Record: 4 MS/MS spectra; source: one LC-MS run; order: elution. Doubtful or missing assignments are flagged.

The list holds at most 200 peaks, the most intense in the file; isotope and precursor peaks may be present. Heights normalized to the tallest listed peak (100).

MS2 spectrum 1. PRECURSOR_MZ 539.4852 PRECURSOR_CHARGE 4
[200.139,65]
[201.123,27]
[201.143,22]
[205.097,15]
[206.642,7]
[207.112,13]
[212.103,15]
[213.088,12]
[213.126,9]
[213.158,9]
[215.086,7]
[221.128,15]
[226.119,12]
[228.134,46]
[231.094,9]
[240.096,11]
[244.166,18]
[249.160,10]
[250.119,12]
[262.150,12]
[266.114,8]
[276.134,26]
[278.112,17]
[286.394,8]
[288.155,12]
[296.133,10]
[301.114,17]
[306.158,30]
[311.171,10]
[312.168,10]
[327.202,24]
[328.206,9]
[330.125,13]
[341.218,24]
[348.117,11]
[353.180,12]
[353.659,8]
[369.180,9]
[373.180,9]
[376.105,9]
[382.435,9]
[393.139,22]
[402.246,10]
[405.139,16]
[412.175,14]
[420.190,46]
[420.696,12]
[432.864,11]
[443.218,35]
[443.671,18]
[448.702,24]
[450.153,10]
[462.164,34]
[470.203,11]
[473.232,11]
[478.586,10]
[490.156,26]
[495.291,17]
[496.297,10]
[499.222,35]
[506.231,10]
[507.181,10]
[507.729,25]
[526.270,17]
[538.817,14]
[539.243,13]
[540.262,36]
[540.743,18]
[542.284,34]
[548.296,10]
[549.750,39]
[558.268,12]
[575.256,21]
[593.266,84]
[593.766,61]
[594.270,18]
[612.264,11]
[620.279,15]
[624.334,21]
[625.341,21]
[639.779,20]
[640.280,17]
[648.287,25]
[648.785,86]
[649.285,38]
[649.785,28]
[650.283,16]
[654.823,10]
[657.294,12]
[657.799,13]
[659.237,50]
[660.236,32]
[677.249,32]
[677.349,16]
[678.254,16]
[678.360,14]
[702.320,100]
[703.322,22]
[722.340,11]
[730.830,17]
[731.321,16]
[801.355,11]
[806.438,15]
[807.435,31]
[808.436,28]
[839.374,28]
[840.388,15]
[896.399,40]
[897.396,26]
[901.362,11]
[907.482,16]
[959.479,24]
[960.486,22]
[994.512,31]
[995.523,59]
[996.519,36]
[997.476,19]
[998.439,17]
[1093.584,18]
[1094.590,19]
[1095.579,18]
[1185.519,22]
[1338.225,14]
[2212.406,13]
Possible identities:
  [Carbamidomethyl]-YGDGGSTFQSTTGHC[Carbamidomethyl]VHMR [0.65]
Fragment matches: a2 (250.119); b2 (278.112); TGH internal (296.133); y2 (306.158); b3 (393.139); y6++ (420.190); y3 (443.218); y7++ (448.702); y17++++ (470.203); y8++ (499.222); b5 (507.181); y4 (542.284); y9++ (549.750); y10++ (593.266); y10++ isotope (593.766); y10++ 2nd isotope (594.270); y11-H2O++ (648.287); y11-NH3++ (648.785); y11-NH3++ isotope (649.285); y11-NH3++ 2nd isotope (649.785); y11-NH3++ 3rd isotope (650.283); y11++ (657.294); y11++ isotope (657.799); b7-H2O (677.249); b7-H2O isotope (678.254); y5 (702.320); y5 isotope (703.322); y12++ (730.830); y6 (839.374); y7 (896.399); y7 isotope (897.396); y10 (1185.519)

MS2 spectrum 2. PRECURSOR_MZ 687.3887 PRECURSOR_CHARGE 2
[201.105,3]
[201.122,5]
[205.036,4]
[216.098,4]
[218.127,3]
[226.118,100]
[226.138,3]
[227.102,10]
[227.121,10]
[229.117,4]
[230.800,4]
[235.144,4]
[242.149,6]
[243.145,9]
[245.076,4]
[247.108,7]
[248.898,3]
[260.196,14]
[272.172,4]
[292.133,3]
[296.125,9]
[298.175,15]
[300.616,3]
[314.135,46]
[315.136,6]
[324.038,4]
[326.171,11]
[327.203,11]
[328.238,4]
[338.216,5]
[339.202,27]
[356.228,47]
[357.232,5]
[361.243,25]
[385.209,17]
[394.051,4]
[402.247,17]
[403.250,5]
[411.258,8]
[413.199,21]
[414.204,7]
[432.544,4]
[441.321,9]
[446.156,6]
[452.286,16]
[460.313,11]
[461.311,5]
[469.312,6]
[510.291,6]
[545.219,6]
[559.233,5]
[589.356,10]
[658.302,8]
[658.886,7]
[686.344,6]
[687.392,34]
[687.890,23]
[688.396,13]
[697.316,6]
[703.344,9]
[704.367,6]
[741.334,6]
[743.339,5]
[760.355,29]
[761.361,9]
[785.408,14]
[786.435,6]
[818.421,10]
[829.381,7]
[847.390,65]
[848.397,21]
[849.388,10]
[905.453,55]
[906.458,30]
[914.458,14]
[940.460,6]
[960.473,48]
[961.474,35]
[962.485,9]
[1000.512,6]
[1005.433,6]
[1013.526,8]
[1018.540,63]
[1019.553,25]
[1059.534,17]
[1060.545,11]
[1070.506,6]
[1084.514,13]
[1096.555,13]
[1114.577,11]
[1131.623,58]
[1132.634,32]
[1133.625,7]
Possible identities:
  [Carbamidomethyl]-GKLLSNDEVTIK [0.50]
  GK[Carbamidomethyl]LLSNDEVTIK [0.20]
Localization is not certain.
Fragment matches (first sequence): LS internal (201.122); b2-NH3 (226.118); b2-NH3 isotope (227.121); EV internal (229.117); b2 (243.145); DE internal (245.076); y2 (260.196); a3 (328.238); b3-H2O (338.216); b3-NH3 (339.202); b3 (356.228); b3 isotope (357.232); y3 (361.243); a4 (441.321); b4-NH3 (452.286); y4 (460.313); b4 (469.312); y5 (589.356); b7 (785.408); y7 (818.421); y8 (905.453); y8 isotope (906.458); b8 (914.458); b9 (1013.526); y9 (1018.540); b10-H2O (1096.555); b10 (1114.577); y10 (1131.623); y10 isotope (1132.634)

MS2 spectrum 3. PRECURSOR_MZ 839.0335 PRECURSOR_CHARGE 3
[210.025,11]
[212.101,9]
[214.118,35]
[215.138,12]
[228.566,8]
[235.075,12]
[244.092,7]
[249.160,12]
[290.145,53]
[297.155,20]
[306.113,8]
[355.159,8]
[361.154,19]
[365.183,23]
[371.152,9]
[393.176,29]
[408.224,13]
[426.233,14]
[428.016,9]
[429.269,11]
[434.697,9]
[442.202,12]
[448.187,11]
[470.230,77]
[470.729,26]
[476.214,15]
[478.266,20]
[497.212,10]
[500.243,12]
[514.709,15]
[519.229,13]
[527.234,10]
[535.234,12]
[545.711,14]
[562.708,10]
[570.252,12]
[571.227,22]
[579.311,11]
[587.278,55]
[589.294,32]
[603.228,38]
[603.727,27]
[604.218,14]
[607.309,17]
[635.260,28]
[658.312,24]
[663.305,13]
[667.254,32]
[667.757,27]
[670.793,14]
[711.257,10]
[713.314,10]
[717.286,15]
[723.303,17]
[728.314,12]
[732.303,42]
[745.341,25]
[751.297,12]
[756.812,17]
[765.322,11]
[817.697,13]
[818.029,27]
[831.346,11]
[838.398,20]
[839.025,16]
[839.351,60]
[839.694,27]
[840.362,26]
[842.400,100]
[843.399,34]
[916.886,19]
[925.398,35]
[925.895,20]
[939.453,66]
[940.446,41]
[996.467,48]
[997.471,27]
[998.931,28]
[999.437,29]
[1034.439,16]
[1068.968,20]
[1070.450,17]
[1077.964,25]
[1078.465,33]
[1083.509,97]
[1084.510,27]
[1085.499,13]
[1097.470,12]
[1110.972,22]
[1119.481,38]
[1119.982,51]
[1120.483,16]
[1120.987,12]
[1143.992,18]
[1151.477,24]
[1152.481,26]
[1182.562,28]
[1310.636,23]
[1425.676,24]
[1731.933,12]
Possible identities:
  NVM[Oxidation]SAFGLTDDQVSGPPSAPAEDR with a calcium ion in place of two protons (+37.947 Da); the site is not settled [0.90]
Fragment matches: b2 (214.118); LT internal (215.138); M[Oxidation]S internal (235.075); DQ internal (244.092); y2 (290.145); b3-CH4SO (297.155); M[Oxidation]SA internal (306.113); b3 (361.154); b4 (448.187); y9++ (470.230); y9++ isotope (470.729); b5 (519.229); y5-NH3 (570.252); y5 (587.278); y6 (658.312); b7 (723.303); y7-NH3 (728.314); y7 (745.341); precursor-CH4SO+++ (817.697); precursor-CH4SO+++ isotope (818.029); y16-H2O++ (831.346); precursor+++ (839.025); y8 (842.400); y8 isotope (843.399); y18-NH3++ (916.886); y18++ (925.398); y18++ isotope (925.895); y9 (939.453); y10 (996.467); y10 isotope (997.471); y19++ (998.931); y19++ isotope (999.437); y20++ (1034.439); y21-H2O++ (1068.968); y21++ (1077.964); y21++ isotope (1078.465); y11 (1083.509); y11 isotope (1084.510); y22-CH4SO++ (1119.481); y22-CH4SO++ isotope (1119.982); y22-CH4SO++ 2nd isotope (1120.483); y22-CH4SO++ 3rd isotope (1120.987); y22++ (1151.477); y12 (1182.562); y13 (1310.636); y14 (1425.676)

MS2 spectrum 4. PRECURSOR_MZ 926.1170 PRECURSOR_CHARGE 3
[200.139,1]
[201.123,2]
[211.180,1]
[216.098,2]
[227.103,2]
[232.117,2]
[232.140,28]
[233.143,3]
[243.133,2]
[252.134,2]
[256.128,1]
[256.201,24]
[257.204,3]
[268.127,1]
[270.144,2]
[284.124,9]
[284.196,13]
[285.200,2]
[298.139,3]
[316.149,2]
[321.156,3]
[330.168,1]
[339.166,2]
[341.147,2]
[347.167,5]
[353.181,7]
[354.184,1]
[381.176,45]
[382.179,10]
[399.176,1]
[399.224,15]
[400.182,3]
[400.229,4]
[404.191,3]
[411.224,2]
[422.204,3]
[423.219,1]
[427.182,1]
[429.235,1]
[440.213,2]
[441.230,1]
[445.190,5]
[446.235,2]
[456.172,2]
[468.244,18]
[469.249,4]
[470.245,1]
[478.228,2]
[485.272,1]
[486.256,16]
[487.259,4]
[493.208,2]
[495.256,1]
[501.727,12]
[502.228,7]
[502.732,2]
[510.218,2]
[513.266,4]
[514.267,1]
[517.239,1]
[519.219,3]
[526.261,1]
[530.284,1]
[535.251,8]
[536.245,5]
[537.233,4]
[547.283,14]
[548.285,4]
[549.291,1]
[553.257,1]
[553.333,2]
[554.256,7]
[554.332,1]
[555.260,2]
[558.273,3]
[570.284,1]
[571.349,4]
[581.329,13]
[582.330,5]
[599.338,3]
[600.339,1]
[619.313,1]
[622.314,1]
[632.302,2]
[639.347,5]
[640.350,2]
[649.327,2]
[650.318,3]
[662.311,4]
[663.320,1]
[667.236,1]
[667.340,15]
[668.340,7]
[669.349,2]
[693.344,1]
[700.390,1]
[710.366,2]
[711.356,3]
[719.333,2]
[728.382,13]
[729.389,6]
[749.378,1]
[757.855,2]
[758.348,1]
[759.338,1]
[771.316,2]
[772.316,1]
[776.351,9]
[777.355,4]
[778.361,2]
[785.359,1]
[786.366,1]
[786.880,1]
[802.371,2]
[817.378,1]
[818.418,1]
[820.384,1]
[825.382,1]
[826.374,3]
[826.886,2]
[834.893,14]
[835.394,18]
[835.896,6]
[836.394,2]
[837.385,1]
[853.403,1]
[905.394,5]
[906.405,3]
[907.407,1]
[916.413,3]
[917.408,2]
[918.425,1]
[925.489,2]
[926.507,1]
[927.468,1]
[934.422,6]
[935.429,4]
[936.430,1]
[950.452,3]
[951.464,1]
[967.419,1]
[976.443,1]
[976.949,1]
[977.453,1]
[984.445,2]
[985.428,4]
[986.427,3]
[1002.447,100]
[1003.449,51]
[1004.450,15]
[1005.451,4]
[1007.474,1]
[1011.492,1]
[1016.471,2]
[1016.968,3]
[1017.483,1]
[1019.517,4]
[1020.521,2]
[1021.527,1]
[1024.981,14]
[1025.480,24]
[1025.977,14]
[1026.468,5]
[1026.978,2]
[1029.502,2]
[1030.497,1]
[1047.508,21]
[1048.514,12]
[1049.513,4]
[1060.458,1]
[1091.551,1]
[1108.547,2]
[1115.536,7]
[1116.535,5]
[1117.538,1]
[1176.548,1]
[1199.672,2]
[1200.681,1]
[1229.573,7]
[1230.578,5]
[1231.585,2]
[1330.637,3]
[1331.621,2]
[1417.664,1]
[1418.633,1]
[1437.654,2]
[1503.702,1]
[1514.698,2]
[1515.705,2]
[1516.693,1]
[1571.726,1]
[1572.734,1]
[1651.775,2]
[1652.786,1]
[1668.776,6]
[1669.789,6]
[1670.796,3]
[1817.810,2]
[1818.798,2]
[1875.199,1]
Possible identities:
  [Carbamidomethyl]-LLDSLEPPGEPGPSTNIPENDTVDGR [0.75]
Fragment matches: SL internal (201.123); TN internal (216.098); EP internal (227.103); y2 (232.140); y2 isotope (233.143); LE internal (243.133); PPG internal (252.134); a2 (256.201); a2 isotope (257.204); PGE internal (284.124); b2 (284.196); b2 isotope (285.200); LDS-H2O internal (298.139); LDS internal (316.149); SLE internal (330.168); PGPS internal (339.166); PEN internal (341.147); y3 (347.167); EPPG internal (381.176); EPPG internal isotope (382.179); b3 (399.224); PSTN internal (400.182); b3 isotope (400.229); LDSL internal (429.235); PGPST internal (440.213); DSLE internal (445.190); y4 (446.235); PEND internal (456.172); b4-H2O (468.244); b4-H2O isotope (469.249); PPGEP internal (478.228); b4 (486.256); b4 isotope (487.259); y9-NH3++ (493.208); y9++ (501.727); y9++ isotope (502.228); y9++ 2nd isotope (502.732); PSTNI internal (513.266); PSTNI internal isotope (514.267); PPGEPG internal (535.251); y5 (547.283); y5 isotope (548.285); y5 2nd isotope (549.291); PGPSTN internal (554.256); PGPSTN internal isotope (555.260); y10++ (558.273); b5-H2O (581.329); b5-H2O isotope (582.330); b5 (599.338); b5 isotope (600.339); y6 (662.311); y6 isotope (663.320); a6 (700.390); b6-H2O (710.366); b6 (728.382); b6 isotope (729.389); y14++ (757.855); y7 (776.351); y7 isotope (777.355); y7 2nd isotope (778.361); y15++ (786.366); y16-NH3++ (826.374); y16++ (834.893); y16++ isotope (835.394); y16++ 2nd isotope (835.896); y16++ 3rd isotope (836.394); y8 (905.394); y8 isotope (906.405); y8 2nd isotope (907.407); y19++ (976.443); y19++ isotope (976.949); y19++ 2nd isotope (977.453); y9-H2O (984.445); y9-NH3 (985.428); y9-NH3 isotope (986.427); y9 (1002.447); y9 isotope (1003.449); y9 2nd isotope (1004.450); y9 3rd isotope (1005.451); y20-NH3++ (1016.471); y20-NH3++ isotope (1016.968); y20++ (1024.981); y20++ isotope (1025.480); y20++ 2nd isotope (1025.977); b10 (1108.547); y10 (1115.536); y10 isotope (1116.535); y10 2nd isotope (1117.538); y11 (1229.573); y11 isotope (1230.578); y11 2nd isotope (1231.585); y13 (1417.664); y14 (1514.698); y14 isotope (1515.705); y15 (1571.726); y15 isotope (1572.734); y16 (1668.776); y16 isotope (1669.789); y16 2nd isotope (1670.796)

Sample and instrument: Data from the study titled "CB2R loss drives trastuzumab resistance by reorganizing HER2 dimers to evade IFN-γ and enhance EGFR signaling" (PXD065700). This one is from Homo sapiens. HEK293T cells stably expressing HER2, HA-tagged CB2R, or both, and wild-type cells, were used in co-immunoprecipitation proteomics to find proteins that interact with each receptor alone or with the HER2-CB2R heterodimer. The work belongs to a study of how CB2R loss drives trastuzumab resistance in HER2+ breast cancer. The digestion used trypsin. Acquisition: HCD on Q Exactive.